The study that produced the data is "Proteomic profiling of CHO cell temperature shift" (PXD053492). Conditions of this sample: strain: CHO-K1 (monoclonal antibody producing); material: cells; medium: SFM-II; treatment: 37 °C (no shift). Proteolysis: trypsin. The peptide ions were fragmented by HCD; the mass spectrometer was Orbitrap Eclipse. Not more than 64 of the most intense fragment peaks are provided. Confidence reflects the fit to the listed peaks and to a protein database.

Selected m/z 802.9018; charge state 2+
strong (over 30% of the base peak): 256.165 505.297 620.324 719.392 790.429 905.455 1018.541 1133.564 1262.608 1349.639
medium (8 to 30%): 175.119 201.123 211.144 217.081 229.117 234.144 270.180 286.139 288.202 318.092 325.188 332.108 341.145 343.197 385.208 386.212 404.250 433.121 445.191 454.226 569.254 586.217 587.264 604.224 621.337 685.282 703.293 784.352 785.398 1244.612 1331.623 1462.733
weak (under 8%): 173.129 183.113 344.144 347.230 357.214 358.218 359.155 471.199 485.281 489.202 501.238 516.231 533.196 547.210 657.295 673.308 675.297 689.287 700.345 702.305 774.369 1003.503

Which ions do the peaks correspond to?
234.144 y2 +SK
347.230 y3 +I
404.250 y4 +G
505.297 y5 +T
620.324 y6 +D
719.392 y7 +V
790.429 y8 +A
905.455 y9 +D
1018.541 y10 +L
1133.564 y11 +D
1262.608 y12 +E
1349.639 y13 +S
1462.733 y14 +L
256.165 b3 +AAL
343.197 b4 +S
587.264 b6 +ED
700.345 b7 +L
1331.623 y13-18
325.188 b4-18
454.226 b5-18
569.254 b6-18
173.129 LS-28 internal
183.113 LS-18 internal
201.123 LS internal
217.081 SE internal
229.117 DL internal
286.139 DAV internal
332.108 SED internal
344.144 DLD internal
445.191 LSED internal

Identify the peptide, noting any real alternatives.
1. AALSEDLDAVDTGISK (firm, 99%)

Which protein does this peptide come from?
DNA fragmentation factor subunit alpha (Dffa, A0A8C2MJP3), residues 214 to 229.

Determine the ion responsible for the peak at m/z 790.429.
m/z 790.429, ion y8, the last 8 residues (AVDTGISK), charge 1+.

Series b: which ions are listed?
b3, b4, b6 and b7.

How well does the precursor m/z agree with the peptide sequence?
The theoretical m/z is 802.9043, which gives an error of -3.1 ppm.